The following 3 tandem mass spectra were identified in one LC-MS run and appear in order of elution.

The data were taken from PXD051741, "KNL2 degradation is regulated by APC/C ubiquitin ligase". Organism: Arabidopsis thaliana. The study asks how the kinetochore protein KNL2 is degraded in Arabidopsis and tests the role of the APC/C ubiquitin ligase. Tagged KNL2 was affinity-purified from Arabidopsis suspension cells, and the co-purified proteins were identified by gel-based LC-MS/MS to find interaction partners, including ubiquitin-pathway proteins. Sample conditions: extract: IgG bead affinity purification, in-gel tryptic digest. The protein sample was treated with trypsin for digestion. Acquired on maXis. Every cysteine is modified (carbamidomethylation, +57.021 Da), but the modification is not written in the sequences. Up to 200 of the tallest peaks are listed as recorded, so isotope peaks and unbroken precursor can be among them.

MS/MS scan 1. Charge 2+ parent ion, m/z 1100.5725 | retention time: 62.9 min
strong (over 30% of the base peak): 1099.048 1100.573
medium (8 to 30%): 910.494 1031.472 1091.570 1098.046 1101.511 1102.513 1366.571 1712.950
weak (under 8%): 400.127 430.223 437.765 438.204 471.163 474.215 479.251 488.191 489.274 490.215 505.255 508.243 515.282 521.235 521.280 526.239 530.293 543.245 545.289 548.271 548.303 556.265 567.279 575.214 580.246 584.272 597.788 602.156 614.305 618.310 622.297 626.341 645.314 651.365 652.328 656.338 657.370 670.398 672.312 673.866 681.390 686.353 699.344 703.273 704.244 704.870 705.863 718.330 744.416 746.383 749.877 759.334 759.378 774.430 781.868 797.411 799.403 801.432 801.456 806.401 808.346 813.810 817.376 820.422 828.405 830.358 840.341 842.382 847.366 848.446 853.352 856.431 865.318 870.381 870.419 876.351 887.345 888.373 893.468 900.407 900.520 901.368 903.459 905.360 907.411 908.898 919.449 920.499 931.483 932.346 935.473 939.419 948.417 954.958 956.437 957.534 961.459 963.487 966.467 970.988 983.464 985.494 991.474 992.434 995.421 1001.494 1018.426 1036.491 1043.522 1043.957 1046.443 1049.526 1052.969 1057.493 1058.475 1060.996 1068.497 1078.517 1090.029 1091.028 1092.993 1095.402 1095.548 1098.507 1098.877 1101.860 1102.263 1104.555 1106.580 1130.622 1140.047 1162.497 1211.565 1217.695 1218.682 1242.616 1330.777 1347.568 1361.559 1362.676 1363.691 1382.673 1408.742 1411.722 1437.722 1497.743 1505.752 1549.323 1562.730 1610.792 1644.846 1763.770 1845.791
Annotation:
  400.127 b4-NH3
  430.223 y4-NH3
  471.163 b5-NH3
  488.191 b5
  530.293 y5-H2O
  548.303 y5
  657.370 y13-NH3++
  744.416 y7
  801.456 y8
  842.382 a9
  853.352 b9-NH3
  870.381 b9
  900.520 y9
  957.534 y10
  983.464 b10
  1078.517 b11-H2O
  1091.570 parent-H2O++
  1100.573 parent++
  1217.695 y12
  1330.777 y13
  1382.673 b14-NH3
  1712.950 y17
Peptide: QCGAAPGDLILFGVGPVTSVNK
Certainty: high, 90%
Intensity explained: 31%
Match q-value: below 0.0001

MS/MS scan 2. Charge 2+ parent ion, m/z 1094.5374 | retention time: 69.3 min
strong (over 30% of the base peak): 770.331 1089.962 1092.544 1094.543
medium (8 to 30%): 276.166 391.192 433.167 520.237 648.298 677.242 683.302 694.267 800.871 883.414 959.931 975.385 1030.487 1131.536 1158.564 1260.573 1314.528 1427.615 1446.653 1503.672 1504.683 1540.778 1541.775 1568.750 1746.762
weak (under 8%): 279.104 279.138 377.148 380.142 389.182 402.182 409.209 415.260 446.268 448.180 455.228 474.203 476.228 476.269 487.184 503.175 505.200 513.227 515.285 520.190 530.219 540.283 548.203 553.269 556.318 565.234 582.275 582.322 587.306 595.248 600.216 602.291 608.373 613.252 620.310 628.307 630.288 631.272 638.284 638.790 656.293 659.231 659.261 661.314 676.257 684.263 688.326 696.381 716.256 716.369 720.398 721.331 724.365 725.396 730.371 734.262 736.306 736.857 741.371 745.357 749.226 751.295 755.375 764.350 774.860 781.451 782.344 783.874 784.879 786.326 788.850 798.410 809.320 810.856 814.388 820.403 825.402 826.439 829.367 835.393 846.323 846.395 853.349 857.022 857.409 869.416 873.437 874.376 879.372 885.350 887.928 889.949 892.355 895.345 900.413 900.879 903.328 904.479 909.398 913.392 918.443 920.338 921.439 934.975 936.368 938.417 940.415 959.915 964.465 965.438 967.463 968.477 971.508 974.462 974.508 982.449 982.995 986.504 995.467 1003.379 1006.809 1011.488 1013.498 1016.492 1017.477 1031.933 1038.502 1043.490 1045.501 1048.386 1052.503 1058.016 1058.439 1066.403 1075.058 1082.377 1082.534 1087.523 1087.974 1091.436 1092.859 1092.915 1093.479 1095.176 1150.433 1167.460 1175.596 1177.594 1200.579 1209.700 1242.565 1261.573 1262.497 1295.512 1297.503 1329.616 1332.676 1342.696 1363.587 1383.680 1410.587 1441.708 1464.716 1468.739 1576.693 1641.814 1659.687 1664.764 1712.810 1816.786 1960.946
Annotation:
  276.166 y2
  446.268 y4
  530.219 b5-NH3
  630.288 b6-H2O
  631.272 b6-NH3
  648.298 b6
  724.365 y6
  745.357 b7
  825.402 y7
  829.367 b8-NH3
  846.395 b8
  900.413 b9-NH3
  1011.488 y8
  1013.498 b10-NH3
  1094.543 parent++
  1158.564 y9
  1177.594 b11
  1342.696 y11
  1464.716 b13
  1540.778 y13
  1541.775 y13 iso1
  1641.814 y14
Peptide: VAFNDTPTAIFWTDYVATR
Certainty: high, 90%
Intensity explained: 21%
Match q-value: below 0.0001

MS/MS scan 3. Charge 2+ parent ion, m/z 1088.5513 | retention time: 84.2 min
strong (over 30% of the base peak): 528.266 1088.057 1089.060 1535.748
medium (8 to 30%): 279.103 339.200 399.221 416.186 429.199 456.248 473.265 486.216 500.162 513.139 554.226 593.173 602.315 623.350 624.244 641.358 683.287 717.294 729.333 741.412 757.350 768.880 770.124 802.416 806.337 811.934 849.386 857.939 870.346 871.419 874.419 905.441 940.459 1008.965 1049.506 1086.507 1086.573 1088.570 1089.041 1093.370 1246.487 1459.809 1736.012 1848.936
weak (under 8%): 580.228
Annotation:
  279.103 y2
  399.221 b4
  456.248 PSSAL internal
  528.266 b5
  554.226 y4
  623.350 b6-H2O
  641.358 b6
  717.294 y5
  811.934 b15++
  1459.809 b14
  1535.748 y13
  1848.936 y16
Peptide: DLVAEIPSSALHILYFQME
Certainty: high, 90%
Intensity explained: 28%
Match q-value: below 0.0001